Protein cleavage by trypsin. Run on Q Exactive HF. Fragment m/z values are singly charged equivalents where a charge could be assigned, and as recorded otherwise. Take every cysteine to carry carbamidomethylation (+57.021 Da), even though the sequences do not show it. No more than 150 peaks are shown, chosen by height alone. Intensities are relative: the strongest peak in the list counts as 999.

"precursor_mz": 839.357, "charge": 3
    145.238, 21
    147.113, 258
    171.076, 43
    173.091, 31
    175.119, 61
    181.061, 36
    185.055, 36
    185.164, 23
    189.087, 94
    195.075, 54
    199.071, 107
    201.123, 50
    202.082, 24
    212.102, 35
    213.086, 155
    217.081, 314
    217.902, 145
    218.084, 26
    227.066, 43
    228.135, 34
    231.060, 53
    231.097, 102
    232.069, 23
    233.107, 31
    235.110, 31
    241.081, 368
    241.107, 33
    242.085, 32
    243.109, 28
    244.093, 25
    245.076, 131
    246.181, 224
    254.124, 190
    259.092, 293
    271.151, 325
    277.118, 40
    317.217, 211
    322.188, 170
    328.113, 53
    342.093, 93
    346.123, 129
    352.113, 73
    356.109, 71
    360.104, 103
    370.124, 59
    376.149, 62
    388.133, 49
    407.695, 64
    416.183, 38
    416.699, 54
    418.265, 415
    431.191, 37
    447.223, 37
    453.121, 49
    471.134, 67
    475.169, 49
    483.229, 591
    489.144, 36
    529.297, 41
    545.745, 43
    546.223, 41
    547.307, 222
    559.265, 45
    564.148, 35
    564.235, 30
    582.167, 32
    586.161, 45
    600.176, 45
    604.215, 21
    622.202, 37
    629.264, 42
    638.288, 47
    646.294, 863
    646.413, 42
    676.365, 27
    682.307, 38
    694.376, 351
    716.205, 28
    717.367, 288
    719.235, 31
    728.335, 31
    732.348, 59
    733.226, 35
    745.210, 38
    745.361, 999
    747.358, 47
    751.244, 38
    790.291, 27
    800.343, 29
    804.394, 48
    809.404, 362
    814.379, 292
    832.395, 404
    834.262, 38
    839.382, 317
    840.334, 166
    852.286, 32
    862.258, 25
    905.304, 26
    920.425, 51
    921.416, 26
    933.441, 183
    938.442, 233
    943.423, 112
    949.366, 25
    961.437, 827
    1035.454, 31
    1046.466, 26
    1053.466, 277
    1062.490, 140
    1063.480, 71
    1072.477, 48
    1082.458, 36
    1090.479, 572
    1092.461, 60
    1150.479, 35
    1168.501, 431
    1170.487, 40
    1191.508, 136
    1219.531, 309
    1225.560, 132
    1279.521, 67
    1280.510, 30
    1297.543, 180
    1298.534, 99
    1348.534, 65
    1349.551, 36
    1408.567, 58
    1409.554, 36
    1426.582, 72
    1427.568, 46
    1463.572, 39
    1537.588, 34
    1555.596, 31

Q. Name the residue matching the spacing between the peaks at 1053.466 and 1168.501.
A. Spacing 115.035 -> aspartate (D), residue mass 115.027.

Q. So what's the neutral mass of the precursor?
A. 2515.049 Da = 3 × (m/z − 1.00728).

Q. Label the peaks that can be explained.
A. 147.113 [y1]; 173.091 [int(TA)]; 189.087 [int(SE-CO)]; 199.071 [int(SE-H2O)]; 201.123 [y4-NH3^2+]; 213.086 [int(PD)]; 217.081 [int(SE)]; 218.084 [int(SE) isotope]; 227.066 [int(ED-H2O)]; 231.060 [int(DD)]; 231.097 [int(ET)]; 241.081 [int(EE-H2O)]; 242.085 [int(EE-H2O) isotope]; 245.076 [int(ED)]; 246.181 [y2]; 254.124 [b2-NH3]; 259.092 [int(EE)]; 271.151 [b2]; 277.118 [int(FE)]; 317.217 [y3]; 328.113 [int(SEE-H2O)]; 342.093 [int(EDD-H2O)]; 346.123 [int(SEE)]; 360.104 [int(EDD)]; 370.124 [int(EEE-H2O)]; 376.149 [int(PDY)]; 388.133 [int(EEE)]; 407.695 [b7-H2O^2+]; 416.699 [b7^2+]; 418.265 [y4]; 475.169 [int(SEEE)]; 483.229 [b4]; 489.144 [int(EEDD)]; 529.297 [y5-H2O]; 545.745 [b9^2+]; 547.307 [y5]; 629.264 [b5-NH3]; 646.294 [b5]; 676.365 [y6-H2O]; 694.376 [y6]; 717.367 [a6]; 728.335 [b6-NH3]; 745.361 [b6]; 804.394 [a7]; 809.404 [y7]; 814.379 [b7-H2O]; 832.395 [b7]; 921.416 [y8-NH3]; 933.441 [a8]; 938.442 [y8]; 943.423 [b8-H2O]; 961.437 [b8]; 1035.454 [y9-H2O]; 1053.466 [y9]; 1062.490 [a9]; 1072.477 [b9-H2O]; 1090.479 [b9]; 1150.479 [y10-H2O]; 1168.501 [y10]; 1219.531 [b10]; 1279.521 [y11-H2O]; 1297.543 [y11]; 1408.567 [y12-H2O]; 1426.582 [y12]

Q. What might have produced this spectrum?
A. NRPDYVSEEEEDDEDFETAVK, probability 0.99

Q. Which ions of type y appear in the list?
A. y1, y2, y3, y4, y5, y6, y7, y8, y9, y10, y11 and y12.

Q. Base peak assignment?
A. The peak at m/z 745.361 belongs to b6, i.e. the first 6 residues (NRPDYV), charge 1+.

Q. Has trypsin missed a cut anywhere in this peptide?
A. It has none.